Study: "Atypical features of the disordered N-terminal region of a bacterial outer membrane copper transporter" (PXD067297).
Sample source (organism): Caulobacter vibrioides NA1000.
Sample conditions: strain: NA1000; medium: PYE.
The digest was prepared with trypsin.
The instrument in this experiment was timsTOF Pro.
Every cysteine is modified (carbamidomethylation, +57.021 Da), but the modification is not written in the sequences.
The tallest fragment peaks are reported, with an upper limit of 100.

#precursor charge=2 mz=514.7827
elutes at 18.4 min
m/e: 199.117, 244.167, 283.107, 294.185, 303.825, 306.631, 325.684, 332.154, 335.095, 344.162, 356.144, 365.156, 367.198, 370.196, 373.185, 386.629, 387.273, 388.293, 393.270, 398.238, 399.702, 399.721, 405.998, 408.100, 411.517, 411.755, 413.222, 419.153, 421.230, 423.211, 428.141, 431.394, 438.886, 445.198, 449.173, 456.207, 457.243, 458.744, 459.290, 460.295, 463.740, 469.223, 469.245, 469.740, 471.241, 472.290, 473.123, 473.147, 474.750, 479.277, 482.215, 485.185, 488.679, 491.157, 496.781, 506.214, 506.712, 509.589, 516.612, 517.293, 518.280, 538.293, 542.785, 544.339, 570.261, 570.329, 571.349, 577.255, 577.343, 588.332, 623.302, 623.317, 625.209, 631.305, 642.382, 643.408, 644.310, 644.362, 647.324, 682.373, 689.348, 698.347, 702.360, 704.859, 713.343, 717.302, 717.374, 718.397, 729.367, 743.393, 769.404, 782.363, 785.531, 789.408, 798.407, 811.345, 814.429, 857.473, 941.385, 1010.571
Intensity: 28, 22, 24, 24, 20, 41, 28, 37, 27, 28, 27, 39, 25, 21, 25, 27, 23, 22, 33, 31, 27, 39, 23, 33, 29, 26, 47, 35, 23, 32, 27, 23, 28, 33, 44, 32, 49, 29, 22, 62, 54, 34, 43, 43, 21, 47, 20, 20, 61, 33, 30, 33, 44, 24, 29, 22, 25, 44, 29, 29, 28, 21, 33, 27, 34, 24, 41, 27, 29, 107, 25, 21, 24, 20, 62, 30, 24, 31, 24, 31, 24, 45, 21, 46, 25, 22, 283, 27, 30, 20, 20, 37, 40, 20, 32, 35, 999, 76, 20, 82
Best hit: LTPEEIQAK (0.95)
Chemical formula: C45H77N11O16; Calculated mass: 1027.5550 Da; Precursor mass error: -4.0 ppm; Explained intensity: 33%; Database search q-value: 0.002; From protein: Uncharacterized protein (CCNA_00687, A0A0H3C5C6); Position in protein: 112-120; Taxon: Caulobacter vibrioides; Precursor neutral mass: 1027.551 Da; Stretches of unproven order: L1-T2, I6-K9
Ions assigned: 814.429 y7, 717.374 y6, 588.332 y5, 356.144 int(PEE), 294.185 b3-H2O, 570.329 y5-H2O, 459.290 y4